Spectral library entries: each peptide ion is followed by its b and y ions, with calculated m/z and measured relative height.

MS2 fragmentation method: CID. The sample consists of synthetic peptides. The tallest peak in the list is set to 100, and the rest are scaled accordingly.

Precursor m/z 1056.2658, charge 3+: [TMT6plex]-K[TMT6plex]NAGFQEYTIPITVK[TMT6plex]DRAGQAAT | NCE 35
386.758	2	b3(2+)
415.268	1	b4(2+)
488.803	5	b5(2+)
552.832	24	b6(2+)
573.825	5	y9(2+)
587.428	7	b1
617.353	33	b7(2+)
623.359	1	y10(2+)
674.358	52	y7
698.885	44	b8(2+)
701.471	8	b2
730.425	1	y12(2+)
749.409	49	b9(2+)
772.508	11	b3
778.952	66	y13(2+)
789.385	14	y8
805.951	21	b10(2+)
829.530	9	b4
835.494	9	y14(2+)
854.477	5	b11(2+)
886.017	7	y15(2+)
961.543	8	b13(2+)
967.549	20	y16(2+)
976.598	11	b5
1011.077	13	b14(2+)
1032.070	9	y17(2+)
1104.657	8	b6
1146.643	11	y9
1169.634	2	y19(2+)
1189.706	16	b15(2+)
1198.145	6	y20(2+)
1233.699	18	b7
1245.711	7	y10
1247.220	100	b16(2+)
1290.685	8	y22(2+)
1325.270	4	b17(2+)
1346.759	14	y11
1389.299	1	b19(2+)
1396.763	7	b8
1453.329	6	b20(2+)
1459.843	6	y12
1488.847	2	b21(2+)
1497.810	21	b9
1556.896	84	y13
1610.894	16	b10
1669.980	5	y14
1771.027	4	y15
1821.031	2	b12

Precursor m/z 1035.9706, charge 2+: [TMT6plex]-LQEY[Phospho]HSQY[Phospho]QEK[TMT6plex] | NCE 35
343.254	4	b1
376.276	18	y1
471.313	14	b2
490.726	1	b5(2+)
502.736	1	y5(2+)
505.318	5	y2
546.252	2	y6(2+)
598.271	2	b7(2+)
600.355	13	b3
614.782	2	y7(2+)
633.377	8	y3
719.786	3	b8(2+)
736.297	3	y8(2+)
783.815	6	b9(2+)
843.385	17	b4
848.336	9	b10(2+)
864.847	100	y10(2+)
876.407	10	y4
980.444	30	b5
1004.465	16	y5
1067.476	4	b6
1091.497	19	y6
1195.535	4	b7
1228.556	13	y7
1438.564	9	b8
1471.586	10	y8
1566.623	3	b9
1600.628	1	y9
1695.665	15	b10

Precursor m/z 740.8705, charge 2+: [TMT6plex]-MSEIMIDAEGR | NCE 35
232.140	22	y2
330.669	2	y6(2+)
361.183	13	y3
432.220	71	y4
448.243	7	b2
517.253	1	y9(2+)
547.247	7	y5
560.769	2	y10(2+)
577.285	31	b3
660.331	5	y6
690.369	29	b4
791.372	16	y7
821.410	34	b5
904.456	22	y8
934.494	18	b6
1033.498	9	y9
1049.521	100	b7
1120.530	38	y10
1249.601	27	b9
1306.622	7	b10

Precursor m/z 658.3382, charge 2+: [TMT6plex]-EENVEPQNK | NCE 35
243.637	1	y4(2+)
261.156	6	y2
357.693	2	y6(2+)
359.213	3	b1
486.267	49	y4
488.255	6	b2
602.298	9	b3
615.310	12	y5
701.367	14	b4
828.421	2	y7
830.409	100	b5
927.462	2	b6
957.464	2	y8
1055.521	9	b7
1169.564	3	b8

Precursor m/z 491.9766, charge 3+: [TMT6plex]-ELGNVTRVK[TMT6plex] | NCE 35
316.226	4	y3(2+)
359.213	31	b1
366.750	4	y4(2+)
376.276	71	y1
416.284	6	y5(2+)
472.297	27	b2
473.306	15	y6(2+)
475.344	69	y2
500.293	60	b7(2+)
501.816	19	y7(2+)
529.318	10	b3
549.827	21	b8(2+)
558.359	100	y8(2+)
643.361	58	b4
742.430	29	b5
843.477	6	b6

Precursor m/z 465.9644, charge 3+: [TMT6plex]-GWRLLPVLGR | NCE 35
175.119	9	y1
232.140	3	y2
271.176	16	y5(2+)
287.192	3	b1
315.190	40	b3(2+)
327.719	7	y6(2+)
345.224	13	y3
371.732	12	b4(2+)
384.261	3	y7(2+)
428.274	28	b5(2+)
444.293	12	y4
473.271	10	b2
476.800	9	b6(2+)
526.334	52	b7(2+)
541.346	100	y5
555.351	3	y9(2+)
582.876	54	b8(2+)
611.387	73	b9(2+)
654.430	14	y6
767.514	23	y7
855.540	2	b5
1051.661	3	b7

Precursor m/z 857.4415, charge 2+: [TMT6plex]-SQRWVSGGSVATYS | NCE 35
269.113	2	y2
317.202	1	b1
370.161	2	y3
441.198	2	y4
445.261	3	b2
515.785	6	b7(2+)
544.296	3	b8(2+)
587.812	38	b9(2+)
601.362	8	b3
627.298	3	y6
635.315	1	y12(2+)
637.346	50	b10(2+)
672.865	100	b11(2+)
684.320	2	y7
699.344	1	y13(2+)
723.389	97	b12(2+)
741.341	3	y8
787.441	7	b4
804.920	57	b13(2+)
828.373	4	y9
886.510	15	b5
973.542	9	b6
1030.563	3	b7
1087.585	4	b8
1113.521	2	y11
1174.617	7	b9
1269.622	4	y12
1273.685	14	b10
1344.722	14	b11
1397.681	2	y13
1445.770	6	b12

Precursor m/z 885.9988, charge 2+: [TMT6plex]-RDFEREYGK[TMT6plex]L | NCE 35
386.271	15	b1
489.360	3	y2
497.798	1	y6(2+)
501.298	31	b2
546.381	7	y3
613.312	3	b7(2+)
635.853	15	y8(2+)
648.367	6	b3
693.367	13	y9(2+)
709.445	34	y4
777.409	36	b4
820.451	100	b9(2+)
838.487	24	y5
933.510	19	b5
994.588	43	y6
1062.553	4	b6
1123.631	4	y7
1225.616	3	b7
1270.699	60	y8
1282.638	1	b8
1385.726	21	y9

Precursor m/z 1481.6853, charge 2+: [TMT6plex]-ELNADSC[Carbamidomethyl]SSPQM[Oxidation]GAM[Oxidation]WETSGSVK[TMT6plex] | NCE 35
472.297	3	b2
475.344	3	y2
562.376	3	y3
586.340	8	b3
619.398	8	y4
657.377	5	b4
706.430	11	y5
772.404	68	b5
807.477	22	y6
859.436	8	b6
936.520	11	y7
1019.467	8	b7
1052.471	32	y17(2+)
1106.499	14	b8
1122.599	16	y8
1193.531	32	b9
1269.635	11	y9
1340.672	3	y10
1397.693	11	y11
1418.642	100	b11
1544.729	3	y12
1565.677	5	b12
1693.736	5	b14
1769.840	16	y14

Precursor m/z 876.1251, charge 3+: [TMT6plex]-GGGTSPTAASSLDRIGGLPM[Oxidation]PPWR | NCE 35
648.356	100	y11(2+)
744.386	40	b14(2+)
799.392	20	y6
800.928	20	b15(2+)
849.443	80	y15(2+)
857.950	60	b17(2+)
858.452	40	b8
914.492	20	b18(2+)
1019.531	20	y19(2+)
1036.536	40	b20(2+)
1226.628	20	b23(2+)
1331.664	60	b13